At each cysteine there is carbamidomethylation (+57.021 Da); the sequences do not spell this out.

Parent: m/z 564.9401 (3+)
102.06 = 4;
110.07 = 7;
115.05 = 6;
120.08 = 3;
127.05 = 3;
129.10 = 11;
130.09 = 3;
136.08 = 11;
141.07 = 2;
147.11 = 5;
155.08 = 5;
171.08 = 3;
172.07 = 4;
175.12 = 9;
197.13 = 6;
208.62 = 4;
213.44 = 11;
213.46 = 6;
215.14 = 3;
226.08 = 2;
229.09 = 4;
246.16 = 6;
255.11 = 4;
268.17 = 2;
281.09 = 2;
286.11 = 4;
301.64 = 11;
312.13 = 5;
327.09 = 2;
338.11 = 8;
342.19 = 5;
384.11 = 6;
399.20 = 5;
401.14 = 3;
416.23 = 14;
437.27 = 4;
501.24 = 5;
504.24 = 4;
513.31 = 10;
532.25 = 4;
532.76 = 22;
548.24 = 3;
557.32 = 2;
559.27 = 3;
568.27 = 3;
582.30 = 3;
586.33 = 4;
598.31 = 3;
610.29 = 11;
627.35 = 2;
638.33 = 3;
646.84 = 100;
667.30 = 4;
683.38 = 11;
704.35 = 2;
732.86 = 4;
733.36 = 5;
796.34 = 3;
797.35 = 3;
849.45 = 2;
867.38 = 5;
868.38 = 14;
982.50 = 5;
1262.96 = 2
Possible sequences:
* GGNGDPGRP(+15.99)GEPGLP(+15.99)GAR (70%)
Observed mass: 1691.798 Da
Assignments:
175.12	y1
246.16	y2
416.23	y4
208.62	y4(2+)
586.33	y6
683.38	y7
342.19	y7(2+)
982.50	y10
598.31	y12(2+)
646.84	y13(2+)
704.35	y14(2+)
732.86	y15(2+)
115.05	b2
229.09	b3
286.11	b4
401.14	b5
399.20	y4-NH3
638.33	y13-NH3(2+)
384.11	b5-NH3
559.27	prec-NH3(3+)
155.08	internal PG
171.08	internal P(+15.99)G
172.07	internal GN
268.17	internal PGL
610.29	internal PGRP(+15.99)GE
102.06	E immonium
733.36	y15(2+) isotope

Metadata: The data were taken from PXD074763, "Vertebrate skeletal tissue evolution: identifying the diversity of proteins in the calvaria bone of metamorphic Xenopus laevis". The sample originates from Xenopus laevis. Experimental condition: material: calvaria bone (frontoparietal); time: stage NF60 (metamorphic tadpole). The digesting enzyme was trypsin. Peptides were fragmented with HCD and the spectra were recorded on Q Exactive HF-X.